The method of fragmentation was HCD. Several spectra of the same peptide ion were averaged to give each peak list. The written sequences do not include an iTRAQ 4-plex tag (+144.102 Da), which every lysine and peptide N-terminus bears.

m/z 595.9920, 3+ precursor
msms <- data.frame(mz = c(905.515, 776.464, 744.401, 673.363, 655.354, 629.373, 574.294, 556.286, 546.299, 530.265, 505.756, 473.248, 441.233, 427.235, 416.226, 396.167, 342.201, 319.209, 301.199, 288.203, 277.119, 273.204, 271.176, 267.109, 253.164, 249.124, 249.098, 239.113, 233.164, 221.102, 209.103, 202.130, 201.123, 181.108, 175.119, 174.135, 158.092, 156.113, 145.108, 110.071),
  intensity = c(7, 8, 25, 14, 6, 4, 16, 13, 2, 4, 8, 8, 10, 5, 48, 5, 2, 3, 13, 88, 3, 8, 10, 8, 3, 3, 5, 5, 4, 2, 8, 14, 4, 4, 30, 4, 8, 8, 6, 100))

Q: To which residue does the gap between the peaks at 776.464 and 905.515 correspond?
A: A gap of 129.051 fits glutamate (E), residue mass 129.043.

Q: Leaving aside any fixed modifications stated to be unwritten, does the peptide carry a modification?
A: Yes. Reportable: deamidation on N3.

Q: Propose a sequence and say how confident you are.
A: GVN(deam)GTVAHEFIIDLR
How sure: firm, 99%

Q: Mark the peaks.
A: 175.12 (y1+) | 288.20 (y2+) | 776.46 (y6+) | 905.52 (y7+) | 202.13 (b1+) | 301.20 (b2+) | 416.23 (b3+) | 473.25 (b4+) | 574.29 (b5+) | 673.36 (b6+) | 744.40 (b7+) | 441.23 (b8++) | 505.76 (b9++) | 158.09 (y1-NH3+) | 271.18 (y2-NH3+) | 556.29 (b5-H2O+) | 655.35 (b6-H2O+) | 174.14 (a1+) | 273.20 (a2+) | 546.30 (a5+) | 181.11 (int. AH-CO) | 201.12 (int. TV) | 209.10 (int. AH) | 239.11 (int. HE-CO) | 249.10 (int. HE-H2O) | 249.12 (int. EF-CO) | 267.11 (int. HE) | 277.12 (int. EF) | 342.20 (int. IID) | 110.07 (immonium H) | 145.11 (cleaved tag)